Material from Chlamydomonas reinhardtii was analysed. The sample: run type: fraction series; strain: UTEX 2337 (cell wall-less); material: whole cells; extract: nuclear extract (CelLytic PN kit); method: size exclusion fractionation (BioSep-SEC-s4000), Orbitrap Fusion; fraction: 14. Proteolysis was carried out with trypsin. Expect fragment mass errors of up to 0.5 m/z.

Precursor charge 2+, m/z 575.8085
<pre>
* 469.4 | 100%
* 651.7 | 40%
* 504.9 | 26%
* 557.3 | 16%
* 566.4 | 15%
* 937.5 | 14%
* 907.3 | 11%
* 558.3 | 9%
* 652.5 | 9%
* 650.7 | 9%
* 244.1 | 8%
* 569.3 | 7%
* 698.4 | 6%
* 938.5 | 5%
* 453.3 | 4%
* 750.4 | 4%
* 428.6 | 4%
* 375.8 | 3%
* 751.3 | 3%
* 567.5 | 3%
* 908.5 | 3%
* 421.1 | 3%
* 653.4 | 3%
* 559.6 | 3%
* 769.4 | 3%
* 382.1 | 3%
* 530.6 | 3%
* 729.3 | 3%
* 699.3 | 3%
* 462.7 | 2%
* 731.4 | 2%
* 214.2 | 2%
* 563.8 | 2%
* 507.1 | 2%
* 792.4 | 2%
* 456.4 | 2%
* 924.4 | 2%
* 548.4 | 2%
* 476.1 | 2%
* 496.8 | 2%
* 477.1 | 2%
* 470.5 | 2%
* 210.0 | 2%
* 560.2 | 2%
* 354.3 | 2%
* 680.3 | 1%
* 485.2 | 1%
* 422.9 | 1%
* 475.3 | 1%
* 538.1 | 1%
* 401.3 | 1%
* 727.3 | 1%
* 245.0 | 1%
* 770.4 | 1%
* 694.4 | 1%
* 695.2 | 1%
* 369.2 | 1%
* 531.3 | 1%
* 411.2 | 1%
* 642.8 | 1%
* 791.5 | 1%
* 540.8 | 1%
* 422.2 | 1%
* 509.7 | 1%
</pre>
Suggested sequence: AAAPAAEPLDPK
Reliability: 99%
Other candidates: n/a
Molecular formula: C51H83N13O17; Error: -0.5 ppm; Bonds covered: 6 of 11; Neutral mass: 1149.602 Da
Ion assignments: 214.2 (b3), 244.1 (y2), 382.1 (b5), 453.3 (b6), 469.4 (y9++), 504.9 (y10++), 569.3 (y5), 698.4 (y6), 699.3 (y6 isotope), 769.4 (y7), 770.4 (y7 isotope), 907.3 (b10), 908.5 (b10 isotope), 937.5 (y9), 938.5 (y9 isotope)